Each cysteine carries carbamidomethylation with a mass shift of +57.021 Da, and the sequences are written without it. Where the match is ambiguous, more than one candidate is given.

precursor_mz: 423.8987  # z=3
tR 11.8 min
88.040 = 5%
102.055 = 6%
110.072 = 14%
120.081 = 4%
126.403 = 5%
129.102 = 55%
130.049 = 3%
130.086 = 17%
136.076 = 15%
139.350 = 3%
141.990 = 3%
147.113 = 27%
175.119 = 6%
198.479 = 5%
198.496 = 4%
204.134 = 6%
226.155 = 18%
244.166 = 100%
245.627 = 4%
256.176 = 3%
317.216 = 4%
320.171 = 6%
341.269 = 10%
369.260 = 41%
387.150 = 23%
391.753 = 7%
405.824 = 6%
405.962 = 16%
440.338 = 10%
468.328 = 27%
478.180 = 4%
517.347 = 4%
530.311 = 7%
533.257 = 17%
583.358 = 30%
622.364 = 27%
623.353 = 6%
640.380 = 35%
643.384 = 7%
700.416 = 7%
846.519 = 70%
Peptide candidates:
1. RVLVDGPSSDPK (99%)
Formula: C54H92N16O19 | Organism: Sordaria macrospora | Measured neutral mass: 1268.674 Da
Peak assignments: 147.113 = y1+ +K | 244.166 = y2+ +P | 533.257 = y5+ +SSD | 256.176 = b2+ +RV | 369.260 = b3+ +L | 468.328 = b4+ +V | 583.358 = b5+ +D | 640.380 = b6+ +G | 129.102 = y1-H2O+ | 130.086 = y1-NH3+ | 120.081 = b2-NH3++ | 226.155 = b4-NH3++ | 622.364 = b6-H2O+ | 623.353 = b6-NH3+ | 341.269 = a3+ | 440.338 = a4+ | 387.150 = int. PSSD | 88.040 = D immonium

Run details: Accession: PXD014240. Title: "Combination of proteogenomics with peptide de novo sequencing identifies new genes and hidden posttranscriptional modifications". The origin of the sample is Sordaria macrospora. Experimental condition: strain: R19027 (wild type); genotype: wild type; genome: PRJNA391581; material: mycelium; time: 7 days; medium: BMM liquid medium; method: trypsin digestion, pH 8. Protease used: trypsin.